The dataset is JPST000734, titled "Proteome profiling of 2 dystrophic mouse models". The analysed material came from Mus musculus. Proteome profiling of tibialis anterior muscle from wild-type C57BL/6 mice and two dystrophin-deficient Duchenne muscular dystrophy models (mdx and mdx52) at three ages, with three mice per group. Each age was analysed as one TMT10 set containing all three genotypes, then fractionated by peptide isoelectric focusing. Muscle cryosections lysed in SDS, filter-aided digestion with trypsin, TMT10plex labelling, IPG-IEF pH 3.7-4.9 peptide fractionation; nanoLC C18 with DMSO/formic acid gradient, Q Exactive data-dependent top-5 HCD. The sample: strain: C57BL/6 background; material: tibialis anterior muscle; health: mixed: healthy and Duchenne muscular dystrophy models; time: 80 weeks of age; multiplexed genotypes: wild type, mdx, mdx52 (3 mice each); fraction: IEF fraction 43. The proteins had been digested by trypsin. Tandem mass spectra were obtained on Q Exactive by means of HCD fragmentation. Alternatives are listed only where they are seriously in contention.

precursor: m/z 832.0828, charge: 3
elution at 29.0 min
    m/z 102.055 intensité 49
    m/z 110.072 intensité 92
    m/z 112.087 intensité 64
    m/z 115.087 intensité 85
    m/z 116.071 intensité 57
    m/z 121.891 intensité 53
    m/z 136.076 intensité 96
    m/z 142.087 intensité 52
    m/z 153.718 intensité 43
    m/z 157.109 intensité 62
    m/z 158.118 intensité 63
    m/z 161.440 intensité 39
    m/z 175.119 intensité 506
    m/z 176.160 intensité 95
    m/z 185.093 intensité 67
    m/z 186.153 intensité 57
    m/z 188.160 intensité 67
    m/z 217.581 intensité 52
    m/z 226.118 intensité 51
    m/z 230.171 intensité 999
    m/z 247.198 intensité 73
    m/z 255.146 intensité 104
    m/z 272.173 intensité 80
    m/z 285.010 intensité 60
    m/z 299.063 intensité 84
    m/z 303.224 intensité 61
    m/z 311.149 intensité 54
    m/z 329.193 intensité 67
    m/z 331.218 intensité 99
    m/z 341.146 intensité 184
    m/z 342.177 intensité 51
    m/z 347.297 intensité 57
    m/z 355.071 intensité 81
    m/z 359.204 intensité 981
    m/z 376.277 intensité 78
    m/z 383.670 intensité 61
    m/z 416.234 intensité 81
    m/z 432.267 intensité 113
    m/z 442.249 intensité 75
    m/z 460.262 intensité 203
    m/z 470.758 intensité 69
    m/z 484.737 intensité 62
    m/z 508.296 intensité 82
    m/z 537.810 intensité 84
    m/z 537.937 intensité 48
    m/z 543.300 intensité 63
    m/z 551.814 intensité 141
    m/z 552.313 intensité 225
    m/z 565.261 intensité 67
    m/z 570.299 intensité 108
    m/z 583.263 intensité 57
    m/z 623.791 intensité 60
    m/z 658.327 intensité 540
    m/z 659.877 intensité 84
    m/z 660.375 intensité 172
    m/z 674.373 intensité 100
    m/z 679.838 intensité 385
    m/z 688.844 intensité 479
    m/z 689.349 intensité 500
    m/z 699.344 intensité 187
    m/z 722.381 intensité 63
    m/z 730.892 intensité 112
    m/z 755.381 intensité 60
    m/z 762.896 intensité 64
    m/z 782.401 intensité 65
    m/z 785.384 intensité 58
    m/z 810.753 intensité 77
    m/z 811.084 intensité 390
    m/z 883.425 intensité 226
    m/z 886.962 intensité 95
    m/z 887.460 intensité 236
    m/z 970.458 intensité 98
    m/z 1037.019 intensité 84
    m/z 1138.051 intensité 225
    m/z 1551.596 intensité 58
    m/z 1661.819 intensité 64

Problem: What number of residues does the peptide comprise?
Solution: Residue count: 18.

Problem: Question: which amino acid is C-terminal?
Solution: Arginine (R)

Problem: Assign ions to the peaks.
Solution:
imm E	102.055
imm R-NH3	112.087
y1-H2O	157.109
y1	175.119
whole tag	230.171
y2-NH3	255.146
y2	272.173
a1	303.224
b1	331.218
int(PQD)	341.146
y3-NH3	342.177
y3	359.204
a2	432.267
b2-H2O	442.249
b2	460.262
b3-CH4SO	543.300
b4-CH4SO	658.327
y6	699.344
b9²⁺	762.896
parent-CH4SO³⁺	810.753
y8	883.425
y14²⁺	886.962
y9	970.458

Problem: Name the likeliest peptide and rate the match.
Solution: [+229.1629]-TEM[+15.9949]DK[+229.1629]SPFNSPSPQDSPR
Estimated confidence: 99%